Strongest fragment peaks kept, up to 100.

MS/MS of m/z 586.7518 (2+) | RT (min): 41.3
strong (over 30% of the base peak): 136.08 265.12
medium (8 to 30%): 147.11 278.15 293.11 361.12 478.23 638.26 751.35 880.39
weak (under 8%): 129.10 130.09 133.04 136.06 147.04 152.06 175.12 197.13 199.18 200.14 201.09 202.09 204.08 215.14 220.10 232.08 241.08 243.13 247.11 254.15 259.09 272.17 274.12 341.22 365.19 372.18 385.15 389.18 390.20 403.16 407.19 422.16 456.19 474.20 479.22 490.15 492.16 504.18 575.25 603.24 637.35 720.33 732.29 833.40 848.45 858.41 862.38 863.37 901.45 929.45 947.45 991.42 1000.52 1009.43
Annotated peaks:
m/z 129.10: y_1-H2O
m/z 130.09: y_1-NH3
m/z 133.04: imm. C(cam)
m/z 136.08: imm. Y
m/z 147.11: y_1
m/z 201.09: internal-AE
m/z 204.08: internal-C(cam)A-CO
m/z 215.14: internal-EI-CO
m/z 232.08: internal-C(cam)A
m/z 241.08: internal-EE-H2O
m/z 243.13: internal-EI
m/z 259.09: internal-EE
m/z 265.12: a_2
m/z 274.12: internal-IC(cam)
m/z 278.15: y_2
m/z 293.11: b_2
m/z 361.12: internal-C(cam)AE
m/z 389.18: y_3-H2O
m/z 403.16: internal-EIC(cam)
m/z 407.19: y_3
m/z 422.16: b_3
m/z 474.20: internal-EIC(cam)A
m/z 478.23: y_4
m/z 492.16: internal-C(cam)AEM
m/z 638.26: y_5
m/z 751.35: y_6
m/z 862.38: y_7-H2O
m/z 880.39: y_7
m/z 991.42: y_8-H2O
m/z 1009.43: y_8
Proposed sequence: YEEIC(cam)AEMK, almost certain
Molecular formula: C49H77N11O18S2
Calculated mass: 1171.4889 Da
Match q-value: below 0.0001
Source protein: Glyceraldehyde-3-phosphate dehydrogenase (cbbG2, Q1LJ24)
Species: Cupriavidus metallidurans
Precursor neutral mass: 1171.489 Da
Residues whose order the peaks leave open: none

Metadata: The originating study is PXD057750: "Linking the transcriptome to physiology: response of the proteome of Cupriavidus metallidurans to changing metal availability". Origin (species): Cupriavidus metallidurans CH34. Recorded for this sample: medium: Tris-buffered mineral salt medium with sodium gluconate. Proteolytic enzyme: trypsin. Tandem mass spectra were obtained on Orbitrap Exploris 480 by means of HCD fragmentation.